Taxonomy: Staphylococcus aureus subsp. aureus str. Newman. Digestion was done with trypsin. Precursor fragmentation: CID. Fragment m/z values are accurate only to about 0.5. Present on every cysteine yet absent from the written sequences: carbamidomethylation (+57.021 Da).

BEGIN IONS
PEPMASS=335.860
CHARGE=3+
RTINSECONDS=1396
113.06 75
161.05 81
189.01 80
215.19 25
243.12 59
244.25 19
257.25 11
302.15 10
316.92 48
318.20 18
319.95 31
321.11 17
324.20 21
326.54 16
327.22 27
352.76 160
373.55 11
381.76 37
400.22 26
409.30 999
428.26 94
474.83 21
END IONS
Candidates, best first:
1) GMIGHLHLK, 99%
Mods: none; Formula: C45H76N14O10S; Calculated monoisotopic mass: 1004.5590 Da; Matched intensity: 75%; Bond coverage: 4 of 8; Species: Staphylococcus aureus
Marked peaks:
409.30 y7++
352.76 y6++
161.05 a2
189.01 b2
243.12 y2-NH3
474.83 y8++
324.20 y5++